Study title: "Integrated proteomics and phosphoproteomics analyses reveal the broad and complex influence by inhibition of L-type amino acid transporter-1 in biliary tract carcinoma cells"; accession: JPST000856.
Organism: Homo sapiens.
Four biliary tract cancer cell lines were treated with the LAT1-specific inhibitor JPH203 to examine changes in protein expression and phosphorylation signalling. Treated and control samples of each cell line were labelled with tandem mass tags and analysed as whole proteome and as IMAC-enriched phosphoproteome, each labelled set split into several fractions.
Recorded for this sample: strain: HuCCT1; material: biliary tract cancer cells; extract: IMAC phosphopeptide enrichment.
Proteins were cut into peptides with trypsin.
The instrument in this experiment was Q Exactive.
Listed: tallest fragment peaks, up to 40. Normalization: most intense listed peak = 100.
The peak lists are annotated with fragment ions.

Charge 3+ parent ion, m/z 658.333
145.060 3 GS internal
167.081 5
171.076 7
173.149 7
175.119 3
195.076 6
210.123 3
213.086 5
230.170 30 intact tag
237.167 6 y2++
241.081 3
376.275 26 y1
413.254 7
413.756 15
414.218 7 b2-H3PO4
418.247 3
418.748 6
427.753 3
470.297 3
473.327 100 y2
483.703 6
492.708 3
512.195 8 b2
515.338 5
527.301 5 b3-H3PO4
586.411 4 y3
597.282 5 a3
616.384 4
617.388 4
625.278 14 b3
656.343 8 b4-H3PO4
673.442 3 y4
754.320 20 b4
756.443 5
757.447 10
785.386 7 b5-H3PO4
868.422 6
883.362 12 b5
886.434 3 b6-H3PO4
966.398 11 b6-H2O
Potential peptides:
1. [+229.1629]-S[+79.9663]DLEETAGSTSIPK[+229.1629] (secure, 99%)
Mods: a TMT 6/10/11-plex tag on the N-terminus, phosphorylation on S1 and a TMT 6/10/11-plex tag on K14
Calculated mass: 1971.9808 Da
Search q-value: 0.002
From protein: Nucleolar protein 56 (NOP56, O00567)
Residues: 520-533
Protein's organism: Homo sapiens
Measured neutral mass: 1971.977 Da